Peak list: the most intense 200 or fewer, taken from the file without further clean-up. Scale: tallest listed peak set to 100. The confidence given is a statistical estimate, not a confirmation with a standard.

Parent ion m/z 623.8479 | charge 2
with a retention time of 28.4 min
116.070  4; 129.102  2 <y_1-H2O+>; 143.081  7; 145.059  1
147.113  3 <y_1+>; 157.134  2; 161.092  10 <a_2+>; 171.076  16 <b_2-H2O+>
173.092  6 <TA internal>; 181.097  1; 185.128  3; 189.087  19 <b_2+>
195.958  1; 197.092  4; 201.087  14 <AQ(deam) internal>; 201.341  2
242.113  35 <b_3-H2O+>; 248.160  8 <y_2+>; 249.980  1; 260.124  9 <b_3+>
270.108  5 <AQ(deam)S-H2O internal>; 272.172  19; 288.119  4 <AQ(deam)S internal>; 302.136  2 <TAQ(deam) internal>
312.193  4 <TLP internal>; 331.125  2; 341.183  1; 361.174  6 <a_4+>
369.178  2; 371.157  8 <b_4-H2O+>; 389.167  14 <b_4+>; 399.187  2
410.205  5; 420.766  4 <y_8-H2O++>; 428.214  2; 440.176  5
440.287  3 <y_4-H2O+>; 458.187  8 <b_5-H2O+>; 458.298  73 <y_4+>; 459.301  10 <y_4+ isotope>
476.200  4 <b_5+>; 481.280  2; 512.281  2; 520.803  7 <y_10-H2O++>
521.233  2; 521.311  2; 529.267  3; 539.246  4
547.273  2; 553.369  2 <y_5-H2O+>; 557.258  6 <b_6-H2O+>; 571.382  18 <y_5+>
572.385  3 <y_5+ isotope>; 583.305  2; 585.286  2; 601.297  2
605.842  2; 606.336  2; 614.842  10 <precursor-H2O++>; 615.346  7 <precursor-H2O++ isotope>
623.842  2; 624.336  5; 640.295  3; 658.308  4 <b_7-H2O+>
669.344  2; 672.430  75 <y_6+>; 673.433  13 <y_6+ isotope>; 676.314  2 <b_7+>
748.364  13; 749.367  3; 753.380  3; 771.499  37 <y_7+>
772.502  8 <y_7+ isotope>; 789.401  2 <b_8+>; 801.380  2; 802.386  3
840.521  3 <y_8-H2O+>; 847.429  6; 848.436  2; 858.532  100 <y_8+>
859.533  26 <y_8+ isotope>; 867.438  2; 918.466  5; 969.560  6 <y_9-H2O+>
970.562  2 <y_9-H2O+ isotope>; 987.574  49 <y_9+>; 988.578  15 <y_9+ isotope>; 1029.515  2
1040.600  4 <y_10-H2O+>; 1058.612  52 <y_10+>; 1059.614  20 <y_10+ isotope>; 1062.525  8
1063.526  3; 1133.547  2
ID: STAQ(deam)SVTLPLTK 99%
Modified residues: deamidation on Q4; Error: -0.3 ppm; Intensity explained: 82%; Bond coverage: 9 of 11; From protein: DUF5666 domain-containing protein (FEAC_27730, A0A0D8FQR7); Residues: 176-187; Protein's organism: Ferrimicrobium acidiphilum; Measured neutral mass: 1245.681 Da

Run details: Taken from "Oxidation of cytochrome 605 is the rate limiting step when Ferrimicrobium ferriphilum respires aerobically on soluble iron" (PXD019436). Biological source: Ferrimicrobium acidiphilum DSM 19497. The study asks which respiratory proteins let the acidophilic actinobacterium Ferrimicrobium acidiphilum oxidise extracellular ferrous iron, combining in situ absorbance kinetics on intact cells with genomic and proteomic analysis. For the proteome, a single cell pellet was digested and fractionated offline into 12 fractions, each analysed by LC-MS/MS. Sample details: strain: DSM 19497; material: cells. The sample was digested using trypsin. Instrument = Orbitrap Fusion; fragmentation = HCD.